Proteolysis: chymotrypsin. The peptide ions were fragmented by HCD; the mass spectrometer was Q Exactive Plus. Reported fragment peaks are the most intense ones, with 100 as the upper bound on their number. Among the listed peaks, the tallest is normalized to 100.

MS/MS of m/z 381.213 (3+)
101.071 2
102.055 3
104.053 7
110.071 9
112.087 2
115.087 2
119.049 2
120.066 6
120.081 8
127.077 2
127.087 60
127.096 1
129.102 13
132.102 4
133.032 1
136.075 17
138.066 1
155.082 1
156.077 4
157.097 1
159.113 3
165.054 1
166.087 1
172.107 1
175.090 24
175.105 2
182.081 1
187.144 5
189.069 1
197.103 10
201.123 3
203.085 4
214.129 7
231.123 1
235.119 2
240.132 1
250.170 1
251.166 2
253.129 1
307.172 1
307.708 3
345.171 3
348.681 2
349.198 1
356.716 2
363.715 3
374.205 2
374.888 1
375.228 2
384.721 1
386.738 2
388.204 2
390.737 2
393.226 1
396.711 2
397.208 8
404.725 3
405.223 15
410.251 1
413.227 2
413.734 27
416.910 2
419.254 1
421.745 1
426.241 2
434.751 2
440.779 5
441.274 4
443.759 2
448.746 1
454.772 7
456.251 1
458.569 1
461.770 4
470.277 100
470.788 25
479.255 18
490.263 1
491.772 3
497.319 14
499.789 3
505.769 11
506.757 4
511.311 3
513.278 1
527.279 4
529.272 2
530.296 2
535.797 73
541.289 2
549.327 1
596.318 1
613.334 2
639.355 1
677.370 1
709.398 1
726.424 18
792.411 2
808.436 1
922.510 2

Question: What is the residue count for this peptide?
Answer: It has 10 residues.

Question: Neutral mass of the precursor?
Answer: Result 1140.617 Da; calc: (m/z − 1.00728) × 3.

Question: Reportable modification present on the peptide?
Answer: No modifications to list.

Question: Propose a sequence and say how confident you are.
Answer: AMGRPVRQNL
Estimated confidence: confident, 99%
Alternative assignments: none

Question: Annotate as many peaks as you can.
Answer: 101.07 [Imm-Q], 104.05 [Imm-M], 112.09 [Imm-R-NH3], 132.10 [y1], 175.09 [a2], 189.07 [MG internal], 203.09 [b2], 214.13 [GR internal], 345.17 [MGR internal], 363.72 [y6 2+], 374.21 [y3], 384.72 [b7 2+], 410.25 [GRPV internal], 448.75 [b8 2+], 461.77 [y8-NH3 2+], 470.28 [y8 2+], 505.77 [b9 2+], 513.28 [y4-NH3], 527.28 [y9-NH3 2+], 530.30 [y4], 535.80 [y9 2+], 709.40 [y6-NH3], 726.42 [y6], 922.51 [y8-NH3]

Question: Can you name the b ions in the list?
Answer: b2, b7, b8 and b9.

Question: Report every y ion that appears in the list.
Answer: y1, y3, y4, y6, y8 and y9.